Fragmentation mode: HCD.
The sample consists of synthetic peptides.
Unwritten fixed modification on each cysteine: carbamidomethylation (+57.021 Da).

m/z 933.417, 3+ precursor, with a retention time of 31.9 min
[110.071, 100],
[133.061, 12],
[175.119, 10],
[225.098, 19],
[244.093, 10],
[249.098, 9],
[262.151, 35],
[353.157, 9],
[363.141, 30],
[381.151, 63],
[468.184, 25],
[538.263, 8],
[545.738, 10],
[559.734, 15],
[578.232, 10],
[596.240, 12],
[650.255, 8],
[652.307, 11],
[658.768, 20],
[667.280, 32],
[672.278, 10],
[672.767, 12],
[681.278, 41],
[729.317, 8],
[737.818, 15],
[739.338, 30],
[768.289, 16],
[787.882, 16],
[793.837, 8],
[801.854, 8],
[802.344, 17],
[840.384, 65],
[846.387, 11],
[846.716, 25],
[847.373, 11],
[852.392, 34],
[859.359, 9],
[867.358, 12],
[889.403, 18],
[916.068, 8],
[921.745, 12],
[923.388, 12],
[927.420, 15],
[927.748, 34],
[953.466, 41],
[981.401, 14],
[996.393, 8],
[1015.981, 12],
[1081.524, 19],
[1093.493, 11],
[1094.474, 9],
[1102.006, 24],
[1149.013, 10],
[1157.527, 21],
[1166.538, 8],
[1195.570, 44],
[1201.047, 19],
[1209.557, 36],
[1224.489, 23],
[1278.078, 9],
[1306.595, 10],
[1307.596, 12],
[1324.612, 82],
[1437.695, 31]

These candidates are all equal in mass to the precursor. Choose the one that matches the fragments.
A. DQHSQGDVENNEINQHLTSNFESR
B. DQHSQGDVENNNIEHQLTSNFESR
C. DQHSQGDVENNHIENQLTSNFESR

The answer is C. Matches among the b and y ions: 21 for A, 23 for B and 29 for C.

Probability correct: 0.99
Peak identities:
* 175.12 = y1 +R
* 262.15 = y2 +S
* 538.26 = y4 +FE
* 652.31 = y5 +N
* 739.34 = y6 +S
* 840.38 = y7 +T
* 953.47 = y8 +L
* 1081.52 = y9 +Q
* 1195.57 = y10 +N
* 1324.61 = y11 +E
* 1437.70 = y12 +I
* 787.88 = y13^2 +H
* 1015.98 = y17^2
* 1102.01 = y19^2 +GD
* 1209.56 = y21^2 +SQ
* 1278.08 = y22^2 +H
* 852.39 = y22^3
* 244.09 = b2 +DQ
* 381.15 = b3 +H
* 468.18 = b4 +S
* 596.24 = b5 +Q
* 768.29 = b7 +GD
* 867.36 = b8 +V
* 996.39 = b9 +E
* 1224.49 = b11 +NN
* 681.28 = b12^2 +H
* 737.82 = b13^2 +I
* 802.34 = b14^2 +E
* 859.36 = b15^2 +N
* 923.39 = b16^2 +Q
* 1306.60 = y11-H2O
* 1307.60 = y11-NH3
* 1093.49 = y19-NH3^2
* 1157.53 = y20-NH3^2
* 1201.05 = y21-NH3^2
* 363.14 = b3-H2O
* 578.23 = b5-H2O
* 672.28 = b12-H2O^2
* 672.77 = b12-NH3^2
* 353.16 = a3
* 927.42 = p-H2O^3
* 927.75 = p-NH3^3
* 225.10 = internal HS
* 110.07 = H immonium